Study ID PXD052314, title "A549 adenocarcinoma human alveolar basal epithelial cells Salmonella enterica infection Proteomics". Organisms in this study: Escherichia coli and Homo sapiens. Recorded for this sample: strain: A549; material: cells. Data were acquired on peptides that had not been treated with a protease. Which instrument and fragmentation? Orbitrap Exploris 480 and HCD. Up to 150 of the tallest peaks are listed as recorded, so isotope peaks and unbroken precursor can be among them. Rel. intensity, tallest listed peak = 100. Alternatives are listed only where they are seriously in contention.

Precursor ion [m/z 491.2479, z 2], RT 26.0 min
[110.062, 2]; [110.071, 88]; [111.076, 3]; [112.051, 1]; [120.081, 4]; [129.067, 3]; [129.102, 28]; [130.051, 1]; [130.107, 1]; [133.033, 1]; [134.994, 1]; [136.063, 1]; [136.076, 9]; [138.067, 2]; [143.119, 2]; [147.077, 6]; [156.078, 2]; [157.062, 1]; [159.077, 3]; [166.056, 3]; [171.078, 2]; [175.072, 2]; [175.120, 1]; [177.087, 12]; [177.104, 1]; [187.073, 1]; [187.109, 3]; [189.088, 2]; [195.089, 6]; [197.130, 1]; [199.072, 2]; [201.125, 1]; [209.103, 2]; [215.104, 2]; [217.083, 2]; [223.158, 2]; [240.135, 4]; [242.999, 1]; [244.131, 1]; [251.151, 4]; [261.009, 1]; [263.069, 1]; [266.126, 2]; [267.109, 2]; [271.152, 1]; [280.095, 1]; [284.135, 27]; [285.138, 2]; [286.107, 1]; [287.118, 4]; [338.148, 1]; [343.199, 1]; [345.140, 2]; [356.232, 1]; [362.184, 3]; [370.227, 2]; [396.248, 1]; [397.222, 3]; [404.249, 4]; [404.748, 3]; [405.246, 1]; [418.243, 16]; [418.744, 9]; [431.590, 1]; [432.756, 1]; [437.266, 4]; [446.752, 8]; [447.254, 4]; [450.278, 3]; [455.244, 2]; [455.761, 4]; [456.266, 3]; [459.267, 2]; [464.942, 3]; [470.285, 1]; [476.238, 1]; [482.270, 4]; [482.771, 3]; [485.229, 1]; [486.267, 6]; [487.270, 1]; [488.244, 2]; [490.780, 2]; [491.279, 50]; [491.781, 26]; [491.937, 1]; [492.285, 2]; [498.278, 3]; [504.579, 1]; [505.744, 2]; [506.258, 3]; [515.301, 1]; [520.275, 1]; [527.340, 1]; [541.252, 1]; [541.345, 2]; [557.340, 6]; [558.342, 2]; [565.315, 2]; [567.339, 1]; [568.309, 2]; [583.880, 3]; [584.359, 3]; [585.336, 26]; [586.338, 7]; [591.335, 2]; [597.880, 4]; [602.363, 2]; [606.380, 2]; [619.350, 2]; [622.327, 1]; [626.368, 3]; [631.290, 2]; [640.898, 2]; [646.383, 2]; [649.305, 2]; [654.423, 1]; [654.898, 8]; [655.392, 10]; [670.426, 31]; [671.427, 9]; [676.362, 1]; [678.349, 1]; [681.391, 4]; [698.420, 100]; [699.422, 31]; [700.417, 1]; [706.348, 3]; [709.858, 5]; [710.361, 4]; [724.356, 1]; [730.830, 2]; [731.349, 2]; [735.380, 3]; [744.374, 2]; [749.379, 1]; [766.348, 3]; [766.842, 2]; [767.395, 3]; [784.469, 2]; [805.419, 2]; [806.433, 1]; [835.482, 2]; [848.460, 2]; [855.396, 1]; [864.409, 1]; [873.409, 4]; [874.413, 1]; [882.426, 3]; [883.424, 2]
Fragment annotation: 177.087 y2, 476.238 y5, 767.395 y7, 882.426 y8, 215.104 b2, 343.199 b3, 506.258 b4, 619.350 b5, 676.362 b6, 805.419 b7, 159.077 y2-H2O, 345.140 y4-H2O, 749.379 y7-H2O, 864.409 y8-H2O, 488.244 b4-H2O, 187.109 a2, 136.076 immonium Y, 883.424 y8+i
Peptide call: VDKYIGESA [probable]
Mods: none | Molecular formula: C43H68N10O16 | Calculated monoisotopic mass: 980.4815 Da | Mass error: -0.2 ppm | Share of listed intensity explained: 7% | Backbone bonds with an ion: 7 of 8 | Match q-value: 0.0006 | Taxon: Homo sapiens | Precursor neutral mass: 980.481 Da | Residues the ladder does not order: S8-A9
Likely interfering peptide: RESIVLHGA, charge 2, m/z 491.28; its peaks: 147.077 y2, 284.135 y3, 397.222 y4, 486.267 b4, 585.336 b5, 698.420 b6, 835.482 b7